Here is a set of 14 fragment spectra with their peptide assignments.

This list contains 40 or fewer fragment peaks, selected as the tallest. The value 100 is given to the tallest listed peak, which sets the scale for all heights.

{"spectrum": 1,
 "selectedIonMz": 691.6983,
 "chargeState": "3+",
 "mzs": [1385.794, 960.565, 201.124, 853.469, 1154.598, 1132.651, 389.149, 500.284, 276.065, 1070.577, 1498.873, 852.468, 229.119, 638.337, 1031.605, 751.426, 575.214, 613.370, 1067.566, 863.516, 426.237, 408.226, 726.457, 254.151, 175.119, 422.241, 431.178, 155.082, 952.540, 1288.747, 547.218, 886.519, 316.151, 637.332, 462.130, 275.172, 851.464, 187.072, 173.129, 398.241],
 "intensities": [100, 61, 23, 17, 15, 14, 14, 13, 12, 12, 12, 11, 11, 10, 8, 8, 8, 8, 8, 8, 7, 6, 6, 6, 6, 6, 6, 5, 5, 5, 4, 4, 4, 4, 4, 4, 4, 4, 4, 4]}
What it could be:
1. GEC[Carbamidomethyl]DLIPGVTAPHIIPVER (prob. 99%)
Bond coverage: 13 of 18; Measured neutral mass: 2072.073 Da; Stretches of unproven order: G1-E2, C3-D4, G8-V9, P16-E18
Peak labels: 175.119: y1 +R, 500.284: y4 +PVE, 613.370: y5 +I, 726.457: y6 +I, 863.516: y7 +H, 960.565: y8 +P, 1031.605: y9 +A, 1132.651: y10 +T, 1288.747: y12 +GV, 1385.794: y13 +P, 1498.873: y14 +I, 187.072: b2 +GE, 462.130: b4 +C[Carbamidomethyl]D, 575.214: b5 +L, 547.218: a5, 155.082: int PG, 173.129: int VT-CO, 201.124: int VT, 229.119: int DL, 254.151: int PGV, 276.065: int C[Carbamidomethyl]D, 389.149: int C[Carbamidomethyl]DL, 426.237: int PGVTA

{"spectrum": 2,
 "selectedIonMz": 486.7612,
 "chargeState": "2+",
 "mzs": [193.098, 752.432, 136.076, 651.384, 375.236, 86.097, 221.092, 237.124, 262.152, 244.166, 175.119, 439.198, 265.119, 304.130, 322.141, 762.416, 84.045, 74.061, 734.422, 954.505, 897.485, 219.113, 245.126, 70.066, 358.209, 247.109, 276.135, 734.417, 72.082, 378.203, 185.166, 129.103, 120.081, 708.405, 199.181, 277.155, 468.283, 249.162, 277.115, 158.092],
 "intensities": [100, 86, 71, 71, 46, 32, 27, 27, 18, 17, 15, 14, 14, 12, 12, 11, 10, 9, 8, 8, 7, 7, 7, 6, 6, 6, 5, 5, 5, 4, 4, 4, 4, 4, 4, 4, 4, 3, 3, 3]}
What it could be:
1. GYTYLLSR (prob. 99%)
Bond coverage: 5 of 7; Measured neutral mass: 971.508 Da; Stretches of unproven order: G1-Y2, Y4-L5
Peak labels: 175.119: y1 +R, 262.152: y2 +S, 375.236: y3 +L, 651.384: y5 +YL, 752.432: y6 +T, 221.092: b2 +GY, 322.141: b3 +T, 158.092: y1-NH3, 245.126: y2-NH3, 358.209: y3-NH3, 734.422: y6-H2O, 897.485: y7-H2O, 304.130: b3-H2O, 193.098: a2, 237.124: int YT-CO, 247.109: int YT-H2O, 249.162: int YL-CO, 265.119: int YT, 277.155: int YL, 378.203: int TYL, 74.061: imm(T), 86.097: imm(L/I), 136.076: imm(Y)

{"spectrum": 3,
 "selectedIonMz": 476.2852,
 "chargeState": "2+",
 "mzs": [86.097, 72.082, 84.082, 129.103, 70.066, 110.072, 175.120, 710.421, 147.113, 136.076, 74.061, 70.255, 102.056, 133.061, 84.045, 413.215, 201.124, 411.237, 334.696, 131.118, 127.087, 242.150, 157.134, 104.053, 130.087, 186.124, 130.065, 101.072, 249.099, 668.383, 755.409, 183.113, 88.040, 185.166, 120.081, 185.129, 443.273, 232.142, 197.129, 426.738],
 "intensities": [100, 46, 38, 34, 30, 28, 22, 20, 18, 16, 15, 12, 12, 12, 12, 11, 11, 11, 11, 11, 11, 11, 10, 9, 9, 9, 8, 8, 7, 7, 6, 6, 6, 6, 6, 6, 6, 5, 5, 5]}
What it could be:
1. IQALLHEK (prob. 90%)
Bond coverage: 3 of 7; Measured neutral mass: 950.556 Da; Stretches of unproven order: I1-Q2, A3-L5, H6-E7
Peak labels: 147.113: y1 +K, 413.215: y3 +HE, 710.421: y6 +ALL, 242.150: b2 +IQ, 129.103: y1-H2O, 130.087: y1-NH3, 411.237: y7-NH3²⁺, 84.045: imm(E-H2O), 84.082: imm(K-NH3), 86.097: imm(L/I), 101.072: imm(Q), 102.056: imm(E), 110.072: imm(H)

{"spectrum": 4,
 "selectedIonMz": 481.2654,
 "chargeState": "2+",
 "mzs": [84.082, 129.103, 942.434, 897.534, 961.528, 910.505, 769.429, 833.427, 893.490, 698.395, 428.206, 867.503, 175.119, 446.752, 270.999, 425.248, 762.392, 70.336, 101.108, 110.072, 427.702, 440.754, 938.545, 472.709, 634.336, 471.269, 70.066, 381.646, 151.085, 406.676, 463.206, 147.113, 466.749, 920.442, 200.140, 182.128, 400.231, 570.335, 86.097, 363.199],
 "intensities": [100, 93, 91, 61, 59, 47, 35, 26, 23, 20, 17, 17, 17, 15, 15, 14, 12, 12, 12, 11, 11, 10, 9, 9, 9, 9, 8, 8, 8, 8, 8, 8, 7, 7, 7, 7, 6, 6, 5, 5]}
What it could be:
1. KAQVNM[Oxidation]VR (prob. 90%)
Bond coverage: 4 of 7; Measured neutral mass: 960.516 Da; Stretches of unproven order: V4-V7
Peak labels: 175.119: y1 +R, 634.336: y5, 762.392: y6 +Q, 833.427: y7 +A, 200.140: b2 +KA, 471.269: y4-CH4SO, 570.335: y5-CH4SO, 698.395: y6-CH4SO, 769.429: y7-CH4SO, 182.128: b2-H2O, 101.108: a1, 961.528: p, 84.082: imm(K-NH3)

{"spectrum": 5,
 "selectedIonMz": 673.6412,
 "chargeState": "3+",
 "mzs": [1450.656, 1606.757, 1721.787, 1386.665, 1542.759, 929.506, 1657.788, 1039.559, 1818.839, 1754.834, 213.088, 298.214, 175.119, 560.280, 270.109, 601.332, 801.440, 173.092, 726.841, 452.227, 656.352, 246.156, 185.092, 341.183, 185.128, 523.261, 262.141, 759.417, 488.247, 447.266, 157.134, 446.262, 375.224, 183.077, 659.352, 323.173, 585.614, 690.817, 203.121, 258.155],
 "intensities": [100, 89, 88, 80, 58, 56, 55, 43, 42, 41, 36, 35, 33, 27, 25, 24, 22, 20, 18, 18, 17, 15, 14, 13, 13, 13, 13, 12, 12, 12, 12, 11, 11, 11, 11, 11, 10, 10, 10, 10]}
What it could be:
1. EAPDGVATEM[Oxidation]QDEGLERR (prob. 90%)
Bond coverage: 6 of 17; Measured neutral mass: 2017.902 Da; Stretches of unproven order: E1-A2, G5-V6, A7-D12, E13-R17
Peak labels: 175.119: y1 +R, 759.417: y6, 1450.656: y12, 1606.757: y14 +GV, 1721.787: y15 +D, 1818.839: y16 +P, 1386.665: y12-CH4SO, 1542.759: y14-CH4SO, 1657.788: y15-CH4SO, 1754.834: y16-CH4SO, 183.077: b2-H2O, 173.092: a2, 270.109: int PDG

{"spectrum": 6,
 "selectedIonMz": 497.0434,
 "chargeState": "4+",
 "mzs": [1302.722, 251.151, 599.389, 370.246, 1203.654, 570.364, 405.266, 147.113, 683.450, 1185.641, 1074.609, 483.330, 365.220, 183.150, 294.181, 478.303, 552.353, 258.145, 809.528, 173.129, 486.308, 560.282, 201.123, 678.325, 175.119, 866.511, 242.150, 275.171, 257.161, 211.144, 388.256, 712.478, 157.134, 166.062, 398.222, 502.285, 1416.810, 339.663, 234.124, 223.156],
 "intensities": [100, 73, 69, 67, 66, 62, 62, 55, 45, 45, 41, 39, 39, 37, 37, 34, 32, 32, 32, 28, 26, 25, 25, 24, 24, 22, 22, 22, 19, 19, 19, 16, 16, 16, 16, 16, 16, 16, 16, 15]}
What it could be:
1. KGIAISLVEAHDHLLLQK (prob. 99%)
Bond coverage: 11 of 17; Measured neutral mass: 1984.144 Da; Stretches of unproven order: K1-A4, D12-L15
Peak labels: 147.113: y1 +K, 275.171: y2 +Q, 388.256: y3 +L, 866.511: y7, 502.285: y8²⁺ +H, 1074.609: y9 +A, 1203.654: y10 +E, 1302.722: y11 +V, 370.246: b4, 483.330: b5 +I, 570.364: b6 +S, 683.450: b7 +L, 257.161: y2-H2O, 258.145: y2-NH3, 1185.641: y10-H2O, 552.353: b6-H2O, 173.129: int IS-CO, 201.123: int IS, 223.156: int HL-CO, 242.150: int LQ, 251.151: int HL

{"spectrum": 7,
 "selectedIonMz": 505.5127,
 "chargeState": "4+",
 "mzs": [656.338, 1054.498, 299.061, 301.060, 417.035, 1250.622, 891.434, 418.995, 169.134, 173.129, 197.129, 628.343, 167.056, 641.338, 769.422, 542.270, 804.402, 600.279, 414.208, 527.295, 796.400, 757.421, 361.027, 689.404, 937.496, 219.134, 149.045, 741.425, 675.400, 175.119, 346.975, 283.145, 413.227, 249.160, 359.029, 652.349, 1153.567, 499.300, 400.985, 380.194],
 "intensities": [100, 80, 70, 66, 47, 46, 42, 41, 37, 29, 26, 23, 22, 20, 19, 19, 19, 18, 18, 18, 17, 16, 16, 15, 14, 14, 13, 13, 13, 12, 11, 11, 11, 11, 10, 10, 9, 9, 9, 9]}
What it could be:
1. RGEAIELPVYSYVEHTR (prob. 99%)
Bond coverage: 12 of 16; Measured neutral mass: 2018.022 Da; Stretches of unproven order: R1-A4, H15-T16
Peak labels: 175.119: y1 +R, 413.227: y3 +HT, 542.270: y4 +E, 641.338: y5 +V, 804.402: y6 +Y, 891.434: y7 +S, 1054.498: y8 +Y, 1153.567: y9 +V, 1250.622: y10 +P, 414.208: b4, 527.295: b5 +I, 656.338: b6 +E, 769.422: b7 +L, 499.300: a5, 628.343: a6, 741.425: a7, 169.134: int PV-CO, 197.129: int PV

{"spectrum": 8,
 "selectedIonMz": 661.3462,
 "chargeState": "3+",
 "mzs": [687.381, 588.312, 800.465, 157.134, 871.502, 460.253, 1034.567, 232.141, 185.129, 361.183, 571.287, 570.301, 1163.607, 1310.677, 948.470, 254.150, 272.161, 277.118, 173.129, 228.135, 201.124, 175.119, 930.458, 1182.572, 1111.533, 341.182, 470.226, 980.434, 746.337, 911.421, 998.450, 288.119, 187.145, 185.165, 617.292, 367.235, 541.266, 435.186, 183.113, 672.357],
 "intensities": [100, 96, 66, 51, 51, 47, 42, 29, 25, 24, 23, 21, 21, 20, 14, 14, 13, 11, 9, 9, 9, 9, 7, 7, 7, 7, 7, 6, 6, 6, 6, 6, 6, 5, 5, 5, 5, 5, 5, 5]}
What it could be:
1. AISLSAEFEYALVQVEGR (prob. 99%)
Bond coverage: 13 of 17; Measured neutral mass: 1981.017 Da; Stretches of unproven order: A1-I2, L4-E7
Peak labels: 175.119: y1 +R, 232.141: y2 +G, 361.183: y3 +E, 460.253: y4 +V, 588.312: y5 +Q, 687.381: y6 +V, 800.465: y7 +L, 871.502: y8 +A, 1034.567: y9 +Y, 1163.607: y10 +E, 1310.677: y11 +F, 185.129: b2 +AI, 272.161: b3 +S, 672.357: b7, 948.470: b9 +FE, 1111.533: b10 +Y, 1182.572: b11 +A, 570.301: y5-H2O, 571.287: y5-NH3, 254.150: b3-H2O, 367.235: b4-H2O, 930.458: b9-H2O, 157.134: a2, 173.129: int IS-CO, 183.113: int IS-H2O, 201.124: int IS, 228.135: int VQ, 277.118: int EF, 288.119: int SAE, 435.186: int SAEF

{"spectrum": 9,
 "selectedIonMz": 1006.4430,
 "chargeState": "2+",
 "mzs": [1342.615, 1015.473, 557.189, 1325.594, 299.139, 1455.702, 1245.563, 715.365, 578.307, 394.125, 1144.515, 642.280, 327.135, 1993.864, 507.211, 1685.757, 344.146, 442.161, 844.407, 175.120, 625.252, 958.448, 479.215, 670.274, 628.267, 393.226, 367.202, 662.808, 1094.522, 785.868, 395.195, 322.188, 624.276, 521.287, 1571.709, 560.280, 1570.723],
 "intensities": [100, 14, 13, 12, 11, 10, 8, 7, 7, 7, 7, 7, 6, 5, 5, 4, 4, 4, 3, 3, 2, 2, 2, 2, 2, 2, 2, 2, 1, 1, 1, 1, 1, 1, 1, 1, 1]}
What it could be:
1. YYDDLPTEGNEHGQAFR (prob. 99%)
Bond coverage: 15 of 16; Measured neutral mass: 2010.871 Da; Stretches of unproven order: none
Peak labels: 175.120: y1 +R, 322.188: y2 +F, 393.226: y3 +A, 521.287: y4 +Q, 578.307: y5 +G, 715.365: y6 +H, 844.407: y7 +E, 958.448: y8 +N, 1015.473: y9 +G, 1144.515: y10 +E, 1245.563: y11 +T, 1342.615: y12 +P, 1455.702: y13 +L, 1570.723: y14 +D, 785.868: y14²⁺, 1685.757: y15 +D, 327.135: b2 +YY, 442.161: b3 +D, 557.189: b4 +D, 670.274: b5 +L, 1325.594: y12-NH3, 662.808: y12-H2O²⁺, 299.139: a2, 642.280: a5, 344.146: int DDL, 394.125: int YDD, 507.211: int YDDL

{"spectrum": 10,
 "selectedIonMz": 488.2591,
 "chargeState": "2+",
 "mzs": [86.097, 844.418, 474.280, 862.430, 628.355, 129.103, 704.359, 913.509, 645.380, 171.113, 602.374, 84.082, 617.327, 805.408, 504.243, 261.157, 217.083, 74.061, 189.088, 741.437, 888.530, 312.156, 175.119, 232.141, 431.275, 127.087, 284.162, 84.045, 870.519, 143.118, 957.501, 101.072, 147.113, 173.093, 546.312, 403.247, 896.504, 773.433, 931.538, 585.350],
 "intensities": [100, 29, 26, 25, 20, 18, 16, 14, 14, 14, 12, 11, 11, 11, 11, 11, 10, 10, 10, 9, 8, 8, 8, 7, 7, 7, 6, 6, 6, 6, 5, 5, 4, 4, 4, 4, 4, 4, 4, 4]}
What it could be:
1. LGTSLNENK (prob. 99%)
Bond coverage: 7 of 8; Measured neutral mass: 974.504 Da; Stretches of unproven order: N6-E7
Peak labels: 147.113: y1 +K, 261.157: y2 +N, 504.243: y4 +NE, 617.327: y5 +L, 704.359: y6 +S, 805.408: y7 +T, 862.430: y8 +G, 171.113: b2 +LG, 129.103: y1-H2O, 844.418: y8-H2O, 143.118: a2, 189.088: int TS, 74.061: imm(T), 84.045: imm(E-H2O), 84.082: imm(K-NH3), 86.097: imm(L/I)

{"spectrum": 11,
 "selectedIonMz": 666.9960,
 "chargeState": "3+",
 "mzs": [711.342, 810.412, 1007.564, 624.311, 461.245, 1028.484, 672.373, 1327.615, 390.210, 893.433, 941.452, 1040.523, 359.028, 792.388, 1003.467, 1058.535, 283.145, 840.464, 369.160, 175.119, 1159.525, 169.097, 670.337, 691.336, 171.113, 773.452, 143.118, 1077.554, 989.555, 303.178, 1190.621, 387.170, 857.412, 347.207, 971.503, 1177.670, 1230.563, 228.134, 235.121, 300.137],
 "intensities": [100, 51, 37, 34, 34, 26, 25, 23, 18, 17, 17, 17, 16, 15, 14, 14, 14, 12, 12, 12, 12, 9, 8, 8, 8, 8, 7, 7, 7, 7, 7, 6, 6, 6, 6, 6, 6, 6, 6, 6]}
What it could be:
1. VAGFSPIPAMSMVSYASGAR (prob. 99%)
Bond coverage: 14 of 19; Measured neutral mass: 1997.966 Da; Stretches of unproven order: V1-A2, F4-I7, G18-A19
Peak labels: 175.119: y1 +R, 303.178: y3 +GA, 390.210: y4 +S, 461.245: y5 +A, 624.311: y6 +Y, 711.342: y7 +S, 810.412: y8 +V, 941.452: y9 +M, 1028.484: y10 +S, 1159.525: y11 +M, 1230.563: y12 +A, 1327.615: y13 +P, 171.113: b2 +VA, 228.134: b3 +G, 672.373: b7, 840.464: b9 +PA, 971.503: b10 +M, 1058.535: b11 +S, 1040.523: b11-H2O, 143.118: a2, 169.097: int PA, 300.137: int PAM, 387.170: int PAMS

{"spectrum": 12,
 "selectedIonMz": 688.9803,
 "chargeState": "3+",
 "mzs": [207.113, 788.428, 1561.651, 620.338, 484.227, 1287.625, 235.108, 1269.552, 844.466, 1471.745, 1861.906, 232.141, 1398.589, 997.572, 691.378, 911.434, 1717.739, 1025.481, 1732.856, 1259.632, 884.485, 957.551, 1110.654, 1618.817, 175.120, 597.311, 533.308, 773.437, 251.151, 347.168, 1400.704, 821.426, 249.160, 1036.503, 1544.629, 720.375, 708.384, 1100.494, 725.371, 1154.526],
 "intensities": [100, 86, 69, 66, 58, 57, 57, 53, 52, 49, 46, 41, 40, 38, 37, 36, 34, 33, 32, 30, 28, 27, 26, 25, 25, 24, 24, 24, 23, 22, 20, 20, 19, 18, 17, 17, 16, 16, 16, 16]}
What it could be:
1. SFLGVYEDENGEQIHDGR (prob. 99%)
Bond coverage: 14 of 17; Measured neutral mass: 2063.919 Da; Stretches of unproven order: S1-F2, G4-V5, G11-E12
Peak labels: 175.120: y1 +R, 232.141: y2 +G, 347.168: y3 +D, 484.227: y4 +H, 597.311: y5 +I, 725.371: y6 +Q, 911.434: y8 +GE, 1025.481: y9 +N, 1154.526: y10 +E, 1269.552: y11 +D, 1398.589: y12 +E, 1561.651: y13 +Y, 1717.739: y15 +GV, 235.108: b2 +SF, 1544.629: y13-NH3, 207.113: a2, 251.151: int IH

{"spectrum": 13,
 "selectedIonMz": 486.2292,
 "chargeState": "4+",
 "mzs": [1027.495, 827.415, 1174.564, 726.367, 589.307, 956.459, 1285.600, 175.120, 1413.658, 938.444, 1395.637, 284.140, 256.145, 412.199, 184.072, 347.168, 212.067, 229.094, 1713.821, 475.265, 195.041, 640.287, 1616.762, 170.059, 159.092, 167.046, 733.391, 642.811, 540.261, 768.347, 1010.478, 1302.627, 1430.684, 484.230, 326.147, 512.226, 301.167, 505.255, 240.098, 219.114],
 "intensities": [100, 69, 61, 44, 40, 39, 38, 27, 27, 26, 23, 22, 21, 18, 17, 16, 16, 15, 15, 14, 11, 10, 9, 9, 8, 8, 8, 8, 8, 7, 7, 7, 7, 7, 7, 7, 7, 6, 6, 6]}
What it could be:
1. NNPWQQFAETHNKGDR (prob. 99%)
Bond coverage: 13 of 15; Measured neutral mass: 1940.888 Da; Stretches of unproven order: G14-D15
Peak labels: 175.120: y1 +R, 347.168: y3 +GD, 475.265: y4 +K, 159.092: y4³⁺, 589.307: y5 +N, 726.367: y6 +H, 827.415: y7 +T, 956.459: y8 +E, 1027.495: y9 +A, 1174.564: y10 +F, 1302.627: y11 +Q, 1430.684: y12 +Q, 1616.762: y13 +W, 1713.821: y14 +P, 229.094: b2 +NN, 326.147: b3 +P, 512.226: b4 +W, 640.287: b5 +Q, 768.347: b6 +Q, 938.444: y8-H2O, 1010.478: y9-NH3, 1285.600: y11-NH3, 642.811: y11-H2O²⁺, 1413.658: y12-NH3, 212.067: b2-NH3, 484.230: a4, 219.114: int FA, 256.145: int PW-CO, 284.140: int PW, 412.199: int PWQ, 540.261: int PWQQ

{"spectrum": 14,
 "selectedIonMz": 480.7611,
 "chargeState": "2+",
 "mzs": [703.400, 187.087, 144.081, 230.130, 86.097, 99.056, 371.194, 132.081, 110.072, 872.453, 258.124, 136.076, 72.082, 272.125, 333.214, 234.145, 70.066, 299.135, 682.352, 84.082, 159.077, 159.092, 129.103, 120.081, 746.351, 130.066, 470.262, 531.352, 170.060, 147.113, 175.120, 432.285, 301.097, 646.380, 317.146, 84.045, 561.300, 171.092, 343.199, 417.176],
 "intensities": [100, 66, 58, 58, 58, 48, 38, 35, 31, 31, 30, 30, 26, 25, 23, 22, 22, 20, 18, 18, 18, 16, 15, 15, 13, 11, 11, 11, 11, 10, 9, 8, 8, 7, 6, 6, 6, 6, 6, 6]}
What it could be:
1. AWGDVVVSK (prob. 99%)
Bond coverage: 7 of 8; Measured neutral mass: 959.508 Da; Stretches of unproven order: A1-W2
Peak labels: 147.113: y1 +K, 234.145: y2 +S, 333.214: y3 +V, 432.285: y4 +V, 531.352: y5 +V, 646.380: y6 +D, 703.400: y7 +G, 258.124: b2 +AW, 129.103: y1-H2O, 343.199: y7-H2O²⁺, 872.453: y8-NH3, 230.130: a2, 272.125: int GDV, 371.194: int GDVV, 72.082: imm(V), 84.082: imm(K-NH3), 159.092: imm(W)

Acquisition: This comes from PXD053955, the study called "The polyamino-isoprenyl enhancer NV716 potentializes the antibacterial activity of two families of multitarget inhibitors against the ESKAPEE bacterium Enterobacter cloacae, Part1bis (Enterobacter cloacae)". Organism of origin: Enterobacter cloacae. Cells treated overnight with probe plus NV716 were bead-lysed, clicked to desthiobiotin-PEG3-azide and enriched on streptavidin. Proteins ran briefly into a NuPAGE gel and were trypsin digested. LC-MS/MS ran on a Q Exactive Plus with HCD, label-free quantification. For digestion, trypsin was used. Instrument = Q Exactive Plus. Multiply charged fragments may be listed at their singly charged m/z, since the data were charge-deconvoluted.